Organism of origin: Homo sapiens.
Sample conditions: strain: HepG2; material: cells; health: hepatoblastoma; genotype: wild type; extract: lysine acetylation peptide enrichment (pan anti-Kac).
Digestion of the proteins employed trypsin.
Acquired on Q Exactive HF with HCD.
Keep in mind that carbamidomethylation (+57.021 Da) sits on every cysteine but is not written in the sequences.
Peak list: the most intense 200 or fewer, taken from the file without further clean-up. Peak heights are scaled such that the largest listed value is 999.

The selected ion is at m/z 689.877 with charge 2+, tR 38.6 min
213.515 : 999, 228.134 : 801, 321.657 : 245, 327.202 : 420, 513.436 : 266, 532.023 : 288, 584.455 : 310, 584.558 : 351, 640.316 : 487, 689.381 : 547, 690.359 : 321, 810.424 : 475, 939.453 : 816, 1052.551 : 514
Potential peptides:
1. LNVLEK[Acetyl]SSPGHR	0.90
Mods: acetylation on K6 | Formula: C59H99N19O19 | Matched intensity: 51% | Bond coverage: 5 of 11 | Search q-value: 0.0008 | Protein match: Elongation factor 1-delta (EEF1D, P29692) | Residues: 112-123 | Observed mass: 1377.739 Da | Order not fixed by the main ion series: L1-N2, S7-R12
Ion assignments:
  228.13 b2
  327.20 b3
  640.32 y6
  810.42 y7
  939.45 y8
  1052.55 y9